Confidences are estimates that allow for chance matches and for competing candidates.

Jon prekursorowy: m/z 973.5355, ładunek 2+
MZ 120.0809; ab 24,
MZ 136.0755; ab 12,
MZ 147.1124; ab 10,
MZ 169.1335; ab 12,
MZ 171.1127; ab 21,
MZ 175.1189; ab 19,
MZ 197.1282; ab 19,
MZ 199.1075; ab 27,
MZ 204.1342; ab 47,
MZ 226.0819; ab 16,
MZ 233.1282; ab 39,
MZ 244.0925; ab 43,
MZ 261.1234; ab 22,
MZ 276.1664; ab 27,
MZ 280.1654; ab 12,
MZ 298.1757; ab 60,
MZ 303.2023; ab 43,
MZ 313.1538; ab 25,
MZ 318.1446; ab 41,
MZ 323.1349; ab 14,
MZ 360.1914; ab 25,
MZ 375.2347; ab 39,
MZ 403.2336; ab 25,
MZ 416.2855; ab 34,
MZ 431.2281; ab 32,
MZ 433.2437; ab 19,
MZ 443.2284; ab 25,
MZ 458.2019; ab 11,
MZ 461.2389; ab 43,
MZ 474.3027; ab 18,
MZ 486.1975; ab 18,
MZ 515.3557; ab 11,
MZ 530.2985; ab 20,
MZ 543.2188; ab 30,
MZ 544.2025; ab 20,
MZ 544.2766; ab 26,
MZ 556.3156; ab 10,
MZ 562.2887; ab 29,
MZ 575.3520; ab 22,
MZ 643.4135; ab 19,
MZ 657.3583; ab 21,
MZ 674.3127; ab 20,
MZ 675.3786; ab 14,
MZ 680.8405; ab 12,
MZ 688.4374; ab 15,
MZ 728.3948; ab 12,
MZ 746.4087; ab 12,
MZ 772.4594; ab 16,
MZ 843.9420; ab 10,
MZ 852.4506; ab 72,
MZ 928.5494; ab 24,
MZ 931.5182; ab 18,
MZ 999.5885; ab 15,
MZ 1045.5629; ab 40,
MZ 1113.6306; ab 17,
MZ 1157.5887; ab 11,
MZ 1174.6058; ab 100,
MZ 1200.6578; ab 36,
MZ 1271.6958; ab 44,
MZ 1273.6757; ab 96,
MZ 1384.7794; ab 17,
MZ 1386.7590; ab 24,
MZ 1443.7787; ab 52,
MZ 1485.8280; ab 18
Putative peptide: TPVYTIASNAGVEGAVIVGK
Probability correct: 0.99
Lower-ranked matches: nothing close
Mods: none | Theoretical neutral mass: 1945.0520 Da | Error: +2.3 ppm | Bonds covered: 16 of 19 | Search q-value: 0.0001 | Precursor neutral mass: 1945.056 Da
Assignments: 136.0755 [imm Y] | 147.1124 [y1+] | 169.1335 [PV-CO internal] | 171.1127 [a2+] | 197.1282 [PV internal] | 199.1075 [b2+] | 204.1342 [y2+] | 280.1654 [b3-H2O+] | 298.1757 [b3+] | 303.2023 [y3+] | 360.1914 [PVY internal] | 416.2855 [y4+] | 433.2437 [a4+] | 443.2284 [b4-H2O+] | 461.2389 [b4+] | 515.3557 [y5+] | 544.2766 [b5-H2O+] | 562.2887 [b5+] | 643.4135 [y7+] | 657.3583 [b6-H2O+] | 728.3948 [b7-H2O+] | 746.4087 [b7+] | 772.4594 [y8+] | 928.5494 [y10+] | 999.5885 [y11+] | 1113.6306 [y12+] | 1157.5887 [b12-NH3+] | 1174.6058 [b12+] | 1200.6578 [y13+] | 1271.6958 [y14+] | 1384.7794 [y15+] | 1485.8280 [y16+]
Probable co-eluting peptide: ENPYGLVENNELTVVTR, 2+, precursor 973.99. Ions: 175.1189 [y1+] | 244.0925 [b2+] | 276.1664 [y2+] | 375.2347 [y3+] | 474.3027 [y4+] | 575.3520 [y5+] | 674.3127 [b6+] | 688.4374 [y6+] | 931.5182 [y8+] | 1045.5629 [y9+] | 1273.6757 [y11+] | 1386.7590 [y12+] | 1443.7787 [y13+]

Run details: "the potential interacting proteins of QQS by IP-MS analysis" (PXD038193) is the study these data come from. Taxonomy: Arabidopsis thaliana. Sample details: material: anthers; time: flower stage 12-15; genotype: QQS overexpression (35S:QQS-Flag); extract: anti-FLAG immunoprecipitation. Peptides were produced with trypsin as the protease. Mass spectrometer LTQ, fragmentation HCD.